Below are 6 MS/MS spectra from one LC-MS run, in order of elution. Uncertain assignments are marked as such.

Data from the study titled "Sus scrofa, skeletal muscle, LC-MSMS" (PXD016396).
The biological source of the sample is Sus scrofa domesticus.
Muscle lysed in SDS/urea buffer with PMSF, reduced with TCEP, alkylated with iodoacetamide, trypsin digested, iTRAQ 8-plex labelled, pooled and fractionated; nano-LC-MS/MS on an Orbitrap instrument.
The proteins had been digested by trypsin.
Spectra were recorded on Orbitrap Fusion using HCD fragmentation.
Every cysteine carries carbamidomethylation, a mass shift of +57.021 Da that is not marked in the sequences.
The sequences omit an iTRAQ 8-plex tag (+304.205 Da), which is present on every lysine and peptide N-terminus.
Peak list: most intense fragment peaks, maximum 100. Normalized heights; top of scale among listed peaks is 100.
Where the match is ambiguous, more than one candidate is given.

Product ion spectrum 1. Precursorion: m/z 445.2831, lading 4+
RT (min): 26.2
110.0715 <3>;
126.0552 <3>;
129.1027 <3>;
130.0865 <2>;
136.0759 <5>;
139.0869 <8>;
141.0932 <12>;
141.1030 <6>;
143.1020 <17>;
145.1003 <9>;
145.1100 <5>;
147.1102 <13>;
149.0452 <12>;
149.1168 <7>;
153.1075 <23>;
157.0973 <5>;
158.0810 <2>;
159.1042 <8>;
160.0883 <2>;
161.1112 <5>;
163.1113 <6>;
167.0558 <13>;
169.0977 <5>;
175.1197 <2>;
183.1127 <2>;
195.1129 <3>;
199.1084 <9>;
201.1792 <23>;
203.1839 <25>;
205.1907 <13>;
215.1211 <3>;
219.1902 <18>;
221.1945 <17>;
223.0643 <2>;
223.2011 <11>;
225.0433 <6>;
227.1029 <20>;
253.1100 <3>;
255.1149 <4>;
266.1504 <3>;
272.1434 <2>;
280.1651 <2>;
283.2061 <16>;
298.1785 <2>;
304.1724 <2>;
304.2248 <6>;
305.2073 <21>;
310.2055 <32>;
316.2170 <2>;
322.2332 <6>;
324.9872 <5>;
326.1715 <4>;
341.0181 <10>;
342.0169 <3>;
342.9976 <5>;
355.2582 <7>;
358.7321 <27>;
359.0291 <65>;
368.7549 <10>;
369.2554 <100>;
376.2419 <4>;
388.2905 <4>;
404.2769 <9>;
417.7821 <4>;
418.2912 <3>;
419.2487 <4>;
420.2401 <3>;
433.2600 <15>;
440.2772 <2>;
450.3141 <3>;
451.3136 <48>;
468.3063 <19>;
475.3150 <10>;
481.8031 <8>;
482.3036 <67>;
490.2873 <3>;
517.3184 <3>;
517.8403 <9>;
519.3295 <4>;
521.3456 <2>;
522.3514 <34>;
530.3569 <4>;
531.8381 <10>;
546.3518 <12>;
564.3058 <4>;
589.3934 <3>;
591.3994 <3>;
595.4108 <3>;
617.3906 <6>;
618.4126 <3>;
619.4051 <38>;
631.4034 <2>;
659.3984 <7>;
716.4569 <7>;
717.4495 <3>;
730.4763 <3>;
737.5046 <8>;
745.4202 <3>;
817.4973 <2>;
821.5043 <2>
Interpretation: KPEVPPAK (confidence 90%); alternatively KVEPPPAK (confidence 5%)
More than one sequence is compatible with the scan.
Molecular formula: C61[13C]21H140N19[15N]3O20; Precursor mass error: -11.1 ppm; Intensity explained: 37%; Measured neutral mass: 1777.103 Da; Order taken from the database: none
Annotation for the leading candidate: 451.3136 = y1; 522.3514 = y2; 619.4051 = y3; 310.2055 = y3++; 716.4569 = y4; 358.7321 = y4++; 737.5046 = b1; 369.2554 = b1++; 417.7821 = b2++; 482.3036 = b3++; 531.8381 = b4++; 266.1504 = PPA internal; 326.1715 = PEV internal

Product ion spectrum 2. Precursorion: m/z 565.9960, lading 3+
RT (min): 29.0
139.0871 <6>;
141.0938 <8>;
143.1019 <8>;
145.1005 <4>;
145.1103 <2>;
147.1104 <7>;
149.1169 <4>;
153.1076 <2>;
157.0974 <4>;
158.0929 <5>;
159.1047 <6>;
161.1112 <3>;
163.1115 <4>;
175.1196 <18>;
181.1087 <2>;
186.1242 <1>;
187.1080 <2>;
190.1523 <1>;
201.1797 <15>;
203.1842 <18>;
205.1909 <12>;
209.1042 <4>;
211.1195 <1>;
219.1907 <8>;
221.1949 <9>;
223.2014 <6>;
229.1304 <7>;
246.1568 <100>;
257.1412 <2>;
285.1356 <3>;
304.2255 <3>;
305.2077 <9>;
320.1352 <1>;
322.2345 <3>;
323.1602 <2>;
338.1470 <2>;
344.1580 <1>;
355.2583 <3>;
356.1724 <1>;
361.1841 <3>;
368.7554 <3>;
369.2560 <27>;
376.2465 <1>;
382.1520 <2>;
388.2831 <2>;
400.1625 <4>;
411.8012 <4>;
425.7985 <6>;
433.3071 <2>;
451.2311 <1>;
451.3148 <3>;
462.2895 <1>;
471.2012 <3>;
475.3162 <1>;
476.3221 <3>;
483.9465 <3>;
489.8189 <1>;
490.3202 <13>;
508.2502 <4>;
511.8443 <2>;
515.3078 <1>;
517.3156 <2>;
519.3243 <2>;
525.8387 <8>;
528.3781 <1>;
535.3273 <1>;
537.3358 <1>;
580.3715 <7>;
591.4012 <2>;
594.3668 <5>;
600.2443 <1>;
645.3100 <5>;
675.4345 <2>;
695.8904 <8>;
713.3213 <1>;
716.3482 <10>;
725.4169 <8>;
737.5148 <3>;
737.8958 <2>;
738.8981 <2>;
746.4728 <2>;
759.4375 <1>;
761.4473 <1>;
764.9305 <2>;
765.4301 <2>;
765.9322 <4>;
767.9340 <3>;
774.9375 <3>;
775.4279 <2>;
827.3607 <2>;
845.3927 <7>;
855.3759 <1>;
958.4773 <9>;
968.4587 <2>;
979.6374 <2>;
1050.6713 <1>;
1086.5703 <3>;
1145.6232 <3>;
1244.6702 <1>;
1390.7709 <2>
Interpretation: KIEAHFDAR at M+1 (confidence 99%)
Molecular formula: C62[13C]14H123N21[15N]2O20; Intensity explained: 52%; Measured neutral mass: 1694.966 Da (M+1 peak); Order taken from the database: none
Annotation: 175.1196 = y1; 246.1568 = y2; 361.1841 = y3; 508.2502 = y4; 645.3100 = y5; 323.1602 = y5++; 716.3482 = y6; 845.3927 = y7; 958.4773 = y8; 737.5148 = b1; 369.2560 = b1++; 425.7985 = b2++; 979.6374 = b3; 490.3202 = b3++; 1050.6713 = b4; 525.8387 = b4++; 594.3668 = b5++; 725.4169 = b7++; 158.0929 = y1-NH3; 229.1304 = y2-NH3; 344.1580 = y3-NH3; 181.1087 = AH-CO internal; 209.1042 = AH internal; 257.1412 = HF-CO internal; 285.1356 = HF internal; 320.1352 = EAH-H2O internal; 338.1470 = EAH internal; 356.1724 = AHF internal; 400.1625 = HFD internal; 451.2311 = IEAH internal; 471.2012 = AHFD internal

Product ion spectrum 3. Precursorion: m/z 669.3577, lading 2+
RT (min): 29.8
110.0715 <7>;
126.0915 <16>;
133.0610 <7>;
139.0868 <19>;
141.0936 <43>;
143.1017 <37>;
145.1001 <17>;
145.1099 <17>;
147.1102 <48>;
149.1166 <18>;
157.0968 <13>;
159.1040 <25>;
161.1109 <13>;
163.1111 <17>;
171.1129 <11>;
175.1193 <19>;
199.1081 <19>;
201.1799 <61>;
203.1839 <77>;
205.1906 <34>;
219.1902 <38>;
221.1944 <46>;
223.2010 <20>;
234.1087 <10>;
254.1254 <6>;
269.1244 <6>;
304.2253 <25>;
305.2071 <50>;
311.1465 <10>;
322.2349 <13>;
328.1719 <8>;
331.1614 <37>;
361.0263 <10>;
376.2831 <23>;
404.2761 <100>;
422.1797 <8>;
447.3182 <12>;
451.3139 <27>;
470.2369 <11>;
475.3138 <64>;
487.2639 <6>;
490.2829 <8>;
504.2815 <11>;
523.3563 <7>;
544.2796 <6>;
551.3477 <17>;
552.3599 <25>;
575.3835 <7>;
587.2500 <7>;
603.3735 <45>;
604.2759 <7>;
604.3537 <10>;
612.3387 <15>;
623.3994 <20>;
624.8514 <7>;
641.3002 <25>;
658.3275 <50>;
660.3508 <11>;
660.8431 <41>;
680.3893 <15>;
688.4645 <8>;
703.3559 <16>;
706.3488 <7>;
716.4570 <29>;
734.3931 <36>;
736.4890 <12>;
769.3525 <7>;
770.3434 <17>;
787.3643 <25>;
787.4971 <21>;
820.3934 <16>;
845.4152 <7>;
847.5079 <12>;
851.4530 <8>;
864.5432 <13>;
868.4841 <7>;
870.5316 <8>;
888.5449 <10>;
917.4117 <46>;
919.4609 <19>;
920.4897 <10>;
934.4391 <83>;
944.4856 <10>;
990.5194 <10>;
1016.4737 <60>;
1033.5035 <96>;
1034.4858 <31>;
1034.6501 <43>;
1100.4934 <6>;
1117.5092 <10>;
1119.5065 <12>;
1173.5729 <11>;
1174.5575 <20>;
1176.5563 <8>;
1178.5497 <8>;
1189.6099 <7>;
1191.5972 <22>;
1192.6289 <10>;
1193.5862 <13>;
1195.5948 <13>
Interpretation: VFEGNRPTN (confidence 99%)
Molecular formula: C51[13C]7H92N17[15N]O18; Precursor mass error: -2.5 ppm; Intensity explained: 26%; Measured neutral mass: 1336.701 Da; Order taken from the database: G4-N5
Annotation: 133.0610 = y1; 234.1087 = y2; 331.1614 = y3; 487.2639 = y4; 658.3275 = y6; 787.3643 = y7; 934.4391 = y8; 404.2761 = b1; 551.3477 = b2; 680.3893 = b3; 851.4530 = b5; 504.2815 = b6++; 470.2369 = y4-NH3; 641.3002 = y6-NH3; 769.3525 = y7-H2O; 770.3434 = y7-NH3; 917.4117 = y8-NH3; 990.5194 = b6-NH3; 376.2831 = a1; 523.3563 = a2; 660.3508 = prec-H2O++; 660.8431 = prec-NH3++; 328.1719 = GNR internal

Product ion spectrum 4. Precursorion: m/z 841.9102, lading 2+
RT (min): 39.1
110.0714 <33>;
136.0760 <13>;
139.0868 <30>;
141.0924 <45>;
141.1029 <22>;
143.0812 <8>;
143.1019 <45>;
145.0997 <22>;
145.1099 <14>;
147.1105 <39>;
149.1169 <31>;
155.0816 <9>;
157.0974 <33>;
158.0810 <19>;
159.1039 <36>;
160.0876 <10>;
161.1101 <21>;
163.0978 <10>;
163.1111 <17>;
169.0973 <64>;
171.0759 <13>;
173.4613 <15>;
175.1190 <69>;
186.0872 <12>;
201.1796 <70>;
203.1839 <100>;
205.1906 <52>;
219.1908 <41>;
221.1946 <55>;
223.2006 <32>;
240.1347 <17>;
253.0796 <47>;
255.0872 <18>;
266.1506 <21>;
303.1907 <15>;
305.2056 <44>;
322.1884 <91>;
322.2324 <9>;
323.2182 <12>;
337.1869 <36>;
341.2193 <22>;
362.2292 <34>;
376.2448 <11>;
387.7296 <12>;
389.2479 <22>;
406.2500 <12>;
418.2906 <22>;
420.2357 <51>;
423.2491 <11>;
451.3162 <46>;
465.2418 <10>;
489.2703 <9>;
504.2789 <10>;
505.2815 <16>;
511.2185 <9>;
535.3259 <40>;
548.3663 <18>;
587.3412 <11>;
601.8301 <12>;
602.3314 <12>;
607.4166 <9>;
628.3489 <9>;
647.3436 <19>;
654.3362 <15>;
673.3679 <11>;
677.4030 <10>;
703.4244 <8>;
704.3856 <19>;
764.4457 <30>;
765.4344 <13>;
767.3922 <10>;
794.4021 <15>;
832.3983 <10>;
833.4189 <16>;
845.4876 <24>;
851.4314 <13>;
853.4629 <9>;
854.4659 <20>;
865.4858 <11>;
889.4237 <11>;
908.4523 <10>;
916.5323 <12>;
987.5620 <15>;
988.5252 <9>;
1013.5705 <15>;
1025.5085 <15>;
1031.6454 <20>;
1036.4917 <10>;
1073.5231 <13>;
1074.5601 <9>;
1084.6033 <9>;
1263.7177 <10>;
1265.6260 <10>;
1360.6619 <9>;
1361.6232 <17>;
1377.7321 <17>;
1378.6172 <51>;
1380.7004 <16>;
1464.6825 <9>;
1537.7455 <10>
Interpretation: GGGGNFGPGPGSN(+0.98)FR (confidence 65%)
Measured neutral mass: 1681.806 Da
Annotation: 175.1190 = y1; 322.1884 = y2; 832.3983 = y8; 889.4237 = y9; 1036.4917 = y10; 362.2292 = b1; 647.3436 = b5; 794.4021 = b6; 851.4314 = b7; 1361.6232 = b13; 833.4189 = b7-H2O

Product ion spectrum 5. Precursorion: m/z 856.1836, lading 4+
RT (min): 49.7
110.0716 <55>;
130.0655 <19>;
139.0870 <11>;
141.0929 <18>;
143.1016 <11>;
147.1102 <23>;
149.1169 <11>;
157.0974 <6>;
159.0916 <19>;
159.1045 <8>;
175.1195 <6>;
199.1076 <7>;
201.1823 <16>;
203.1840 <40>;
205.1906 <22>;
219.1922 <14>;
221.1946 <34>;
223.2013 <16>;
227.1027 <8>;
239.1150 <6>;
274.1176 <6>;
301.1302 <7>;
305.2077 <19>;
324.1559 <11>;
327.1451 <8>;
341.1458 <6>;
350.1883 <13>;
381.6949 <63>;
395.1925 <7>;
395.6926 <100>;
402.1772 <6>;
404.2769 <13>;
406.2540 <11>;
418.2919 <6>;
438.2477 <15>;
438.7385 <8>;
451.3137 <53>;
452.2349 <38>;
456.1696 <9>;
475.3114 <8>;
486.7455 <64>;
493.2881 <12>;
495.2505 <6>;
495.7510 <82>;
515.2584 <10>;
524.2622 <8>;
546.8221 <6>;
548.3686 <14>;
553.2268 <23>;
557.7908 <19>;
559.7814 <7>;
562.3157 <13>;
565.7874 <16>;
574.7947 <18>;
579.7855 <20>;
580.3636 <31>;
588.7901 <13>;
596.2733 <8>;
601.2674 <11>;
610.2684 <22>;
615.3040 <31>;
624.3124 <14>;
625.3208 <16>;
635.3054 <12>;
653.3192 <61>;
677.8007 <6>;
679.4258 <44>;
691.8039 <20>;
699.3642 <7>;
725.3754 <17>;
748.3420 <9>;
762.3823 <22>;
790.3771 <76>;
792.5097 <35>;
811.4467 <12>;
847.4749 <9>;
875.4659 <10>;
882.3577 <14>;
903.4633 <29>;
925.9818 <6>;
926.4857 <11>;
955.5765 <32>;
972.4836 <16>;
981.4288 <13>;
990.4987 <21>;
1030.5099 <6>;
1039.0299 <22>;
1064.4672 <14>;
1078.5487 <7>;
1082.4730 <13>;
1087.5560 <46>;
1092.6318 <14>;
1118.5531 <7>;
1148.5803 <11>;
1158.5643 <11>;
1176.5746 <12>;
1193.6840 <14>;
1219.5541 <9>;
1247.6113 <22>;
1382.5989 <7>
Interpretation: TSCHISWAPPENDGGSQVTHYIVEK at M+1 (confidence 99%)
Molecular formula: C136[13C]14H230N40[15N]2O47S; Intensity explained: 65%; Measured neutral mass: 3420.705 Da (M+1 peak); Order taken from the database: P10-E11, N12-D13, G14-V18
Annotation: 451.3137 = y1; 580.3636 = y2; 679.4258 = y3; 792.5097 = y4; 955.5765 = y5; 1092.6318 = y6; 546.8221 = y6++; 1193.6840 = y7; 811.4467 = y12++; 925.9818 = y14++; 1039.0299 = y16++; 1087.5560 = y17++; 725.3754 = y17+++; 406.2540 = b1; 493.2881 = b2; 653.3192 = b3; 790.3771 = b4; 395.6926 = b4++; 903.4633 = b5; 452.2349 = b5++; 990.4987 = b6; 495.7510 = b6++; 1176.5746 = b7; 588.7901 = b7++; 1247.6113 = b8; 624.3124 = b8++; 1030.5099 = y16-NH3++; 1078.5487 = y17-H2O++; 635.3054 = b3-H2O; 972.4836 = b6-H2O; 486.7455 = b6-H2O++; 1158.5643 = b7-H2O; 579.7855 = b7-H2O++; 615.3040 = b8-H2O++; 625.3208 = a3; 762.3823 = a4; 875.4659 = a5; 1148.5803 = a7; 199.1076 = PE-CO internal; 227.1027 = PE internal; 239.1150 = TH internal; 274.1176 = SW internal; 301.1302 = HY internal; 324.1559 = PPE internal; 341.1458 = PEN internal; 395.1925 = APPE internal; 402.1772 = THY internal; 456.1696 = PEND internal; 515.2584 = THYI internal; 524.2622 = HISW internal; 553.2268 = PPEND internal; 110.0716 = imm. H; 159.0916 = imm. W; 926.4857 = y14++ M+1

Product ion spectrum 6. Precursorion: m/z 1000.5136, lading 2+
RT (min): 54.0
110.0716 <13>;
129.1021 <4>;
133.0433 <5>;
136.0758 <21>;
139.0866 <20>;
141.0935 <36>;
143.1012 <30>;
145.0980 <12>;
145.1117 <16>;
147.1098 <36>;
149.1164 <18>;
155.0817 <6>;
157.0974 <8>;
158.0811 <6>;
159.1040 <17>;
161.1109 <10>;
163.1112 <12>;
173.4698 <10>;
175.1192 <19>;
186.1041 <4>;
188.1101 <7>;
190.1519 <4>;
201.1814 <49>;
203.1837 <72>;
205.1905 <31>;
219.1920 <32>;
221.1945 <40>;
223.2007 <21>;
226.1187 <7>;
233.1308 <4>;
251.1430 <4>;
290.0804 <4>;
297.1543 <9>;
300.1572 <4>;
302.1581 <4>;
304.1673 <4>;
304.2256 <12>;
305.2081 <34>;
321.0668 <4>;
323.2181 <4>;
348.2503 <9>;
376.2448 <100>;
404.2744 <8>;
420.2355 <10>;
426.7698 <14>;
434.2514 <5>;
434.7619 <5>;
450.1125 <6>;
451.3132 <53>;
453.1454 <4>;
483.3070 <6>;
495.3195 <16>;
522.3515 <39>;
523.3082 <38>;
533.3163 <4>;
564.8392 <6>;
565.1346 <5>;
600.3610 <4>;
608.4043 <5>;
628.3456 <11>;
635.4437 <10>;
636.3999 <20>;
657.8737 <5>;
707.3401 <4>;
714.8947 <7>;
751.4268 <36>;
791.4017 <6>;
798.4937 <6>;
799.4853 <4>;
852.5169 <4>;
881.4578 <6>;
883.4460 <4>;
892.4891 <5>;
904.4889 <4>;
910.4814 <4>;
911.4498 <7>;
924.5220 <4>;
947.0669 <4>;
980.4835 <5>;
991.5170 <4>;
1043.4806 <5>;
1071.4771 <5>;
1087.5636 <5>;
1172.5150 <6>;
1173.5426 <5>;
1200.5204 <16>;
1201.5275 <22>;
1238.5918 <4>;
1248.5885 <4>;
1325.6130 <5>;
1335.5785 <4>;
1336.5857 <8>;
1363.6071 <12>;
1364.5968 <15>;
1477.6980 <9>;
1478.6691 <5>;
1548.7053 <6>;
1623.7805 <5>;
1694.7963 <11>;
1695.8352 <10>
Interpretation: AFLDCCEYIAK at M+2 (confidence 99%)
Molecular formula: C75[13C]14H140N20[15N]2O25S2; Intensity explained: 34%; Measured neutral mass: 1999.013 Da (M+2 peak); Order taken from the database: Y8-I9
Annotation: 451.3132 = y1; 522.3515 = y2; 798.4937 = y4; 1087.5636 = y6; 376.2448 = b1; 523.3082 = b2; 636.3999 = b3; 751.4268 = b4; 911.4498 = b5; 1071.4771 = b6; 1200.5204 = b7; 348.2503 = a1; 495.3195 = a2; 608.4043 = a3; 1043.4806 = a6; 565.1346 = DCCE internal; 133.0433 = imm. C(cam); 136.0758 = imm. Y; 305.2081 = intact tag; 1201.5275 = b7 M+1